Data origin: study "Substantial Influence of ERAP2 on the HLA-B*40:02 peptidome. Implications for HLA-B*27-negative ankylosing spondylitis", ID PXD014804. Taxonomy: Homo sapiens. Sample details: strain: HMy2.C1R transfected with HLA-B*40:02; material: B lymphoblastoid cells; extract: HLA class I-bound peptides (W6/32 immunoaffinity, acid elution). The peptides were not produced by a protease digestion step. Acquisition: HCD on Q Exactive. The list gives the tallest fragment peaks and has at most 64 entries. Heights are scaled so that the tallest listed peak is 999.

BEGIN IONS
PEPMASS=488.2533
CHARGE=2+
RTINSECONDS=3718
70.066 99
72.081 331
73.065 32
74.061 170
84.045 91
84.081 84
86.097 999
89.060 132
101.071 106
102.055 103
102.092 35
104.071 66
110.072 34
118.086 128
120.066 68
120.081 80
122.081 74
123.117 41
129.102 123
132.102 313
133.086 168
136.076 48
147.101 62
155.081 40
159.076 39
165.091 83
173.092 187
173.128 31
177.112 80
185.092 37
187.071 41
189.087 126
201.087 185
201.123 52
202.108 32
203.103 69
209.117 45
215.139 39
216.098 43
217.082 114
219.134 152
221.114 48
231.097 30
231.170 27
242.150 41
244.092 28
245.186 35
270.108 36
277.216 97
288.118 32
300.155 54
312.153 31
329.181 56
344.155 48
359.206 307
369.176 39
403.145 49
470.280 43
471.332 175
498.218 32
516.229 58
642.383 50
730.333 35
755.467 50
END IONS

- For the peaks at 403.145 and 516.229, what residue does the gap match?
  The observed gap, 113.084, agrees with the residue mass of leucine or isoleucine (L/I), 113.084.

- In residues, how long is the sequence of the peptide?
  The peptide is 9 residues long.

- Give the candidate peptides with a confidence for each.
  SEGEIIQTV
ID confidence: 0.95

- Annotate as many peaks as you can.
  118.086: y1, 219.134: y2, 217.082: b2, 403.145: b4, 516.229: b5, 201.123: y2-H2O, 329.181: y3-H2O, 498.218: b5-H2O, 189.087: a2, 300.155: internal GEI, 72.081: V immonium, 74.061: T immonium, 84.045: E-H2O immonium, 86.097: L/I immonium, 101.071: Q immonium, 102.055: E immonium

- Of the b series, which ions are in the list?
  b2, b4 and b5.

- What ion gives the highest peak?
  The peak at m/z 86.097 is assigned to L/I immonium, which represents the immonium ion of leucine or isoleucine.

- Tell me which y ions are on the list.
  y1 and y2.